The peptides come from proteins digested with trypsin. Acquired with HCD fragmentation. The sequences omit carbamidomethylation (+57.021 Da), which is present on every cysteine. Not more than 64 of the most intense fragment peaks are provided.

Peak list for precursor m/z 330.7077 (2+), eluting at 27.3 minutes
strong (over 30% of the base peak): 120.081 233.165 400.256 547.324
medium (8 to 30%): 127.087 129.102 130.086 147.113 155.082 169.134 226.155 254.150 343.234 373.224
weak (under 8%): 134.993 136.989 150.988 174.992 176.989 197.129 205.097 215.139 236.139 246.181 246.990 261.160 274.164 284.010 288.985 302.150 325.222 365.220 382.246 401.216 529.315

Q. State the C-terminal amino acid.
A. K, lysine.

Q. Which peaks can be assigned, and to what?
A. 400.26 (y4), 547.32 (y5), 120.08 (imm(F)), 233.17 (a2), 155.08 (GP internal), 343.23 (y3), 147.11 (y1), 169.13 (PV-CO internal), 127.09 (GP-CO internal), 254.15 (GPV internal), 129.10 (y1-H2O), 130.09 (y1-NH3), 302.15 (FGP internal), 261.16 (b2), 197.13 (PV internal), 246.18 (y2), 401.22 (FGPV internal), 382.25 (y4-H2O), 325.22 (y3-H2O), 274.16 (y5(2+)), 205.10 (FG internal)

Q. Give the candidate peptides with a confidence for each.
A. {"LFGPVK": "high"}

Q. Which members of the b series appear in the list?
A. b2.

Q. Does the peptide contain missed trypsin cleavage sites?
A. Missed sites: 0.

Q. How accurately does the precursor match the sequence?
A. The calculated value is m/z 330.7076, and the resulting error is +0.3 ppm.

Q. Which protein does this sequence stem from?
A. Kinesin-like protein KIF20B (KIF20B, Q96Q89), residues 492 to 497.